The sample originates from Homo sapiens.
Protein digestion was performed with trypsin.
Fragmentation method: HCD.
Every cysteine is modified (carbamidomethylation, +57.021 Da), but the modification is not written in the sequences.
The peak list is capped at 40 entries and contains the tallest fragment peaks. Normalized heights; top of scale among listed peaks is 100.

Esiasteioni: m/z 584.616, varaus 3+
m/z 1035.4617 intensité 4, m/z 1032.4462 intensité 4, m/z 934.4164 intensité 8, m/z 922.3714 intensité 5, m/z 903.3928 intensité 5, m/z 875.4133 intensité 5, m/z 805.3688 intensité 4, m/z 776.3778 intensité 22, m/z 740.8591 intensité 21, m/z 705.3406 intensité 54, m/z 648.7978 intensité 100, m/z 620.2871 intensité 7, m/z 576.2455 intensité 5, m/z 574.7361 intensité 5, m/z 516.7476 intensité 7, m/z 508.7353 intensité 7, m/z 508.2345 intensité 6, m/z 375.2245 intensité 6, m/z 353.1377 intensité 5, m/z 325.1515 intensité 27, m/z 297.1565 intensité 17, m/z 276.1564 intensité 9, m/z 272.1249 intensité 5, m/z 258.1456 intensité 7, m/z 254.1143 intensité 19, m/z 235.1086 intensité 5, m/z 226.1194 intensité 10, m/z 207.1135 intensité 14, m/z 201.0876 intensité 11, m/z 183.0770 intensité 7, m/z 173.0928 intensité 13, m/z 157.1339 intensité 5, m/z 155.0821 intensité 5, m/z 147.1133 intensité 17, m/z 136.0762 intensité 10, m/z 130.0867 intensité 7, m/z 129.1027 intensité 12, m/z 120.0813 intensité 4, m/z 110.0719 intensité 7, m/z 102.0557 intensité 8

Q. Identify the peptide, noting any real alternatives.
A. EAAALGSRGSCSTEVEK [high]

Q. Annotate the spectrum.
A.
a1+ 102.06
y1-H2O+ 129.10
y1-NH3+ 130.09
y1+ 147.11
a2+ 173.09
b2-H2O+ 183.08
b2+ 201.09
b3-H2O+ 254.11
y2-H2O+ 258.15
b3+ 272.12
y2+ 276.16
b4-H2O+ 325.15
y3+ 375.22
y11++ 620.29
y12++ 648.80
y13++ 705.34
y14++ 740.86
y15++ 776.38